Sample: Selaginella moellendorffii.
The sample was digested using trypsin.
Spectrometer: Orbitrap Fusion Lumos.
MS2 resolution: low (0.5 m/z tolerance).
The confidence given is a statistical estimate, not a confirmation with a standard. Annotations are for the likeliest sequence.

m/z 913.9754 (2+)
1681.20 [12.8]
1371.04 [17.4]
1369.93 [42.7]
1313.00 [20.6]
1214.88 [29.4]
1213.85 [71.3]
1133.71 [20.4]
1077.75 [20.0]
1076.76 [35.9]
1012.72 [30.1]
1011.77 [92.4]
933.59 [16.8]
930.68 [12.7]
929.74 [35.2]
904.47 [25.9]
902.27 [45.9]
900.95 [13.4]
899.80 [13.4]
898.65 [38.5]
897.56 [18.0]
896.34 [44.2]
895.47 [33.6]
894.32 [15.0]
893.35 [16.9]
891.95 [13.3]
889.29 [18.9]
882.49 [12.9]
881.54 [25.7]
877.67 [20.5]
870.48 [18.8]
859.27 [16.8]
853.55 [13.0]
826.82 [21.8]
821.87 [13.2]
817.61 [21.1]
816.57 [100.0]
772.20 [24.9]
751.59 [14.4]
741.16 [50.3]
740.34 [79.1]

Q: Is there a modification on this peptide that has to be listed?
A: Nope.

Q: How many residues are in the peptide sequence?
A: It contains 16 residues.

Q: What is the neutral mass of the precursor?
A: Neutral mass = 2 × (m/z − 1.00728) = 1825.936 Da.

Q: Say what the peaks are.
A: 816.57 y7, 929.74 y8 +L, 1076.76 y9 +F, 1213.85 y10 +H, 1313.00 y11 +V, 772.20 y13^2+ +TE, 821.87 y14^2+ +V, 751.59 b7, 898.65 b8 +F, 1011.77 b9 +L, 1369.93 b12 +PFN, 881.54 b8-17, 817.61 y7 iso1, 882.49 b8-17 iso1, 899.80 b8 iso1, 930.68 y8 iso1, 1012.72 b9 iso1, 1077.75 y9 iso1, 1214.88 y10 iso1, 1371.04 b12 iso1

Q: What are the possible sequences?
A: ANVTEVHFLPFNPVDK
Certainty: firm, 99%
Not ruled out: -

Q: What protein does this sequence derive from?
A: Plasma membrane ATPase (SELMODRAFT_419690, D8S9Q9), residues 398 to 413 (other genes whose proteins hold it: 1).

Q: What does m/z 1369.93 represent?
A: The ion b12 gives the peak at m/z 1369.93; it corresponds to the first 12 residues (ANVTEVHFLPFN), charge 1+.

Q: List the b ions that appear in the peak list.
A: b7, b8, b9 and b12.

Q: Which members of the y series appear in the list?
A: y7, y8, y9, y10, y11, y13 and y14.